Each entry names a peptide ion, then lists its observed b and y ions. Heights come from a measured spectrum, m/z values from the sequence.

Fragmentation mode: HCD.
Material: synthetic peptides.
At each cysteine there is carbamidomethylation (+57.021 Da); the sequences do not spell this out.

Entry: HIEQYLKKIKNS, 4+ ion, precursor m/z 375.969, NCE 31
106.05|2705 "y1"
220.09|1177 "y2"
251.15|9999 "b2"
348.19|2824 "y3"
359.23|1999 "y6^2"
380.19|2942 "b3"
415.78|2118 "y7^2"
461.27|1177 "y4"
497.31|941 "y8^2"
508.25|2705 "b4"
589.37|3059 "y5"
671.31|823 "b5"
717.46|1999 "y6"

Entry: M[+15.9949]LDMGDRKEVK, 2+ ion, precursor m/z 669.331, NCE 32
147.11|6801 "y1"
246.18|9999 "y2"
261.13|6298 "b2"
375.22|1500 "y3"
376.15|6801 "b3"
481.76|6098 "y8^2"
539.27|2800 "y9^2"
546.74|3000 "b9^2"
596.28|3999 "b10^2"
659.42|3798 "y5"
679.24|1400 "b6"
831.47|3701 "y7"
962.51|7699 "y8"
1077.54|9799 "y9"
1092.48|5097 "b9"
1191.55|2600 "b10"

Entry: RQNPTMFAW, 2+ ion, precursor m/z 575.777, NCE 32
205.10|9701 "y1"
276.13|3899 "y2"
285.17|400 "b2"
299.16|300 "b5^2"
364.68|300 "b6^2"
399.21|1400 "b3"
423.20|300 "y3"
438.21|400 "b7^2"
597.31|1700 "b5"
728.35|8900 "b6"
875.42|7402 "b7"
946.46|9999 "b8"

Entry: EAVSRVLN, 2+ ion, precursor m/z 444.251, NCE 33
133.06|5600 "y1"
201.09|1899 "b2"
246.14|1000 "y2"
344.21|300 "y6^2"
345.21|100 "y3"
501.31|1200 "y4"
543.29|700 "b5"
588.35|9999 "y5"
642.36|600 "b6"
687.41|6000 "y6"
755.44|600 "b7"
758.45|1100 "y7"

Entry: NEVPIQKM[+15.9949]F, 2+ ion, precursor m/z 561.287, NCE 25
244.09|5297 "b2"
313.12|200 "y2"
343.16|4499 "b3"
390.21|1000 "y6^2"
439.74|600 "y7^2"
441.22|600 "y3"
569.28|400 "y4"
682.36|200 "y5"
779.41|9999 "y6"
809.45|100 "b7"
878.48|1400 "y7"